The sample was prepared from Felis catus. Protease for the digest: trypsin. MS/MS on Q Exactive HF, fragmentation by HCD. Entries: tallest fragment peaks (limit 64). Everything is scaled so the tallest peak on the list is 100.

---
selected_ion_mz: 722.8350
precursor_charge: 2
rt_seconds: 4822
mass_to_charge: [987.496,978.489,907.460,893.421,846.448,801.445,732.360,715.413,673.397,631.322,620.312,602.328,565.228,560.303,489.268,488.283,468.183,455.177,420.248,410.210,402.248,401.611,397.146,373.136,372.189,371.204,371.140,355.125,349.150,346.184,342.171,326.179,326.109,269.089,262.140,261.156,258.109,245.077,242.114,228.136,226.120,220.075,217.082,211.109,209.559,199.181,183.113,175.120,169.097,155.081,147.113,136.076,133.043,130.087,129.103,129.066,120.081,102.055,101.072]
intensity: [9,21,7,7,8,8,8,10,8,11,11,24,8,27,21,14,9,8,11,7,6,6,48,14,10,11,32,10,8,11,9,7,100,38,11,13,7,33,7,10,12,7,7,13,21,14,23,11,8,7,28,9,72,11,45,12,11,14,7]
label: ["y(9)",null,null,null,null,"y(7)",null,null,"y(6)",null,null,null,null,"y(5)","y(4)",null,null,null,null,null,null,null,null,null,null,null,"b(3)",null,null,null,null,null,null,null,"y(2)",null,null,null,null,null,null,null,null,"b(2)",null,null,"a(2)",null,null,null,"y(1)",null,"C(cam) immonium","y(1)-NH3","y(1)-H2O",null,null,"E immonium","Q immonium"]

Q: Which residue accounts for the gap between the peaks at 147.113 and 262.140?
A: The residue mass of aspartate (D) is 115.027, which matches the gap of 115.027.

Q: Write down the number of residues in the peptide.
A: Its length is 13 residues.

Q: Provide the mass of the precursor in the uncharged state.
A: Applying (m/z − 1.00728) × 2 yields 1443.655 Da.

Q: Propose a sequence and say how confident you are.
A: (-17.03)-QVC(+57.02)SGEQLANLDK (99%)

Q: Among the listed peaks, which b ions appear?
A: b2 and b3.